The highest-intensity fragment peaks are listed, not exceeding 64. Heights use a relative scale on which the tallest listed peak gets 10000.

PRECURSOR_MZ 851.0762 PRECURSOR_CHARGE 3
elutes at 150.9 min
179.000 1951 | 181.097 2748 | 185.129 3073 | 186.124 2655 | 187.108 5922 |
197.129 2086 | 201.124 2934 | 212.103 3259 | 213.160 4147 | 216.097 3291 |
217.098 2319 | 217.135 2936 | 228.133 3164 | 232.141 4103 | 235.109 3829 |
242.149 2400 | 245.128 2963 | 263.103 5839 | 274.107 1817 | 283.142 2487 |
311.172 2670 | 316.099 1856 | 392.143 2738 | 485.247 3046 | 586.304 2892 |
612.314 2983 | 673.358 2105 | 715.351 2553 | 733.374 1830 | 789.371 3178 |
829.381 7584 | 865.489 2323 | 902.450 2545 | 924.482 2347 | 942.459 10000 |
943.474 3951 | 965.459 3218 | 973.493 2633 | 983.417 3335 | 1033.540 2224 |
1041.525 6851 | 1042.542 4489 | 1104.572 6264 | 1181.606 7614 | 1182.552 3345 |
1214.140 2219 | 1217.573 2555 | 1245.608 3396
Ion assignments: y3 +FYR = 485.247; y4 +T = 586.304; y5 +E = 715.351; y6 +N = 829.381; y7 +L = 942.459; y8 +V = 1041.525; y10 +GM(+15.99) = 1245.608; b2 +FD = 263.103; b3 +E = 392.143; a2 = 235.109
Peptide call: FDEPFTNLLTQGM(+15.99)VLNETFYR
Confidence in the match: 90%
Mods: oxidation on M13
Theoretical neutral mass: 2550.2101 Da
Matched intensity: 29%
Backbone bonds with an ion: 9 of 20
From protein: Leucine--tRNA ligase (leuS, Q1LJ30)
Precursor neutral mass: 2550.207 Da
Order not shown by the fragments: F1-D2, P4-Q11, G12-M13, F19-R21

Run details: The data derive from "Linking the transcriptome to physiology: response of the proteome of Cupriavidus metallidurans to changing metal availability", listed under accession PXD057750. Biological source: Cupriavidus metallidurans CH34. Recorded for this sample: medium: Tris-buffered mineral salt medium with sodium gluconate. Digestion was done with trypsin. The measurements used Orbitrap Exploris 480 as the mass spectrometer and HCD for fragmentation.